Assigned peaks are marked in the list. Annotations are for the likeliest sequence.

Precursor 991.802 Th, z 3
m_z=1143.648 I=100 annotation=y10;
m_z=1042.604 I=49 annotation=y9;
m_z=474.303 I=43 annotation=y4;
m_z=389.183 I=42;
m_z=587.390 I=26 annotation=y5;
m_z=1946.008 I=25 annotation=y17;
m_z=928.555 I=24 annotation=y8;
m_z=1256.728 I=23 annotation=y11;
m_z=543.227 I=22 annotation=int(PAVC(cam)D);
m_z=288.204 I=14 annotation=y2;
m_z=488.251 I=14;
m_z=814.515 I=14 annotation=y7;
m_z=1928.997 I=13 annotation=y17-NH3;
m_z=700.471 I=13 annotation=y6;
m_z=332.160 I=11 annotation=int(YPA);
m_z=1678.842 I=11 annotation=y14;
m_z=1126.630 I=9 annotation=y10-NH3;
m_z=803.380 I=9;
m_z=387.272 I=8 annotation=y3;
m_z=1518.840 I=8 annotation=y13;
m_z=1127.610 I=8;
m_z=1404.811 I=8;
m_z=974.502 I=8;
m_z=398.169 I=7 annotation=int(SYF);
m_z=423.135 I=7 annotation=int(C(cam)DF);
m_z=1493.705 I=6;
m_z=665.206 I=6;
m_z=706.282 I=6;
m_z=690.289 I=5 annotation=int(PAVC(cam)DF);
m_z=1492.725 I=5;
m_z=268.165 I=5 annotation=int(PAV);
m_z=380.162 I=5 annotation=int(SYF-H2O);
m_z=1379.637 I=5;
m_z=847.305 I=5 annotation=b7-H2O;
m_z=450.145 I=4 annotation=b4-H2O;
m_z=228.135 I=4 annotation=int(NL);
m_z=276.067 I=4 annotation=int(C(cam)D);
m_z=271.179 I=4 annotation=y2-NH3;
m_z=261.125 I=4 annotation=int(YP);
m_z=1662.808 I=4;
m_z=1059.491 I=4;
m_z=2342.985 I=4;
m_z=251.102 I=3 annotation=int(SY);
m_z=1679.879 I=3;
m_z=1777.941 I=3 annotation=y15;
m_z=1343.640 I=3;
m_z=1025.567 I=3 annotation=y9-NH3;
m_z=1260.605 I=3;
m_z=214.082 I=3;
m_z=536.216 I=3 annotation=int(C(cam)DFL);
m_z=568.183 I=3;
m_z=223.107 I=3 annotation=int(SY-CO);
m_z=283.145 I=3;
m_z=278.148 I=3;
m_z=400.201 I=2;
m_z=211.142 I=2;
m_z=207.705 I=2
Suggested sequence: GC(cam)SYFYSYPAVC(cam)DFLTNNNLLSVIR
ID confidence: 99%
Monoisotopic mass: 2972.3837 Da
Matched intensity: 76%
Protein match: Serine/threonine-protein phosphatase (ppp3ccb, A0A8M2B1V9)
Protein positions: 252-276
Taxon: Danio rerio
Measured neutral mass: 2972.384 Da

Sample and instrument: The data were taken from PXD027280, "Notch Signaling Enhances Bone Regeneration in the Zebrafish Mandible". Sample organism: Danio rerio. Conditions of this sample: material: regenerating mandible tissue. Enzyme used for proteolysis: trypsin. Instrument | Q Exactive HF. Fragments with a clear isotope pattern were recalculated as singly charged ions.